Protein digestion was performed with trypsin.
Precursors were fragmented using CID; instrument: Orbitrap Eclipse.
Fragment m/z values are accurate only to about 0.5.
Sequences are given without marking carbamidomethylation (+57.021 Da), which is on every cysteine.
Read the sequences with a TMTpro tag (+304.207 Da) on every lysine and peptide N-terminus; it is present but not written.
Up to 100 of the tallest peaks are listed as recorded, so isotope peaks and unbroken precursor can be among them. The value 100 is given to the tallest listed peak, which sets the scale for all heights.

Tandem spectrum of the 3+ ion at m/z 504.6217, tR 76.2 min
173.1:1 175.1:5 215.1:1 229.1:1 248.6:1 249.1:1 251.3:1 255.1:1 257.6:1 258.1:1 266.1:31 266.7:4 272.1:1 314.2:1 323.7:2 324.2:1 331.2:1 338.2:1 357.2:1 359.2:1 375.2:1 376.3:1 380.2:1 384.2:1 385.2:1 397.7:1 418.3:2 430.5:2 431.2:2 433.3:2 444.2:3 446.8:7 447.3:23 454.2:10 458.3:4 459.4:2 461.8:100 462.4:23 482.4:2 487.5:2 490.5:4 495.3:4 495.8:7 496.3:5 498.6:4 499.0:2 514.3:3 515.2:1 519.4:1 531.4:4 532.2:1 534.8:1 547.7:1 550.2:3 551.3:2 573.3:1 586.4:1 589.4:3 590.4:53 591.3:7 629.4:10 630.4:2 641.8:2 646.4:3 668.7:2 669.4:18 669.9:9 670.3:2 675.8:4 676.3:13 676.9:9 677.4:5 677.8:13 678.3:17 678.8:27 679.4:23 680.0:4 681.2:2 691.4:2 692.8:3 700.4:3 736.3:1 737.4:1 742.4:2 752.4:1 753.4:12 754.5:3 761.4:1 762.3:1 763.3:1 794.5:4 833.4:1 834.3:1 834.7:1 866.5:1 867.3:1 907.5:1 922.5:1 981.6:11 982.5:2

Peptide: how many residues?
Length: 10 residues.

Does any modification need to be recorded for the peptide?
Nope.

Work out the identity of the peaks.
- y1 +R, 175.1
- y3 +LR, 444.2
- y4 +S, 531.4
- y4(2+), 266.1
- y5 +D, 646.4
- y5(2+), 323.7
- y7(2+) +YL, 461.8
- b1 +L, 418.3
- b3 +GD, 590.4
- b4 +Y, 753.4
- b6 +LD, 981.6
- b9(2+) +SLR, 669.4
- y4-NH3, 514.3
- y5-NH3, 629.4
- a2, 447.3
- y4-NH3+i, 515.2
- y5-NH3+i, 630.4
- b4+i, 754.5
- b6+i, 982.5

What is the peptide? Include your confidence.
* LGDYLDSLRR	very strong

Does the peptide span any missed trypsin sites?
1 altogether: after R9.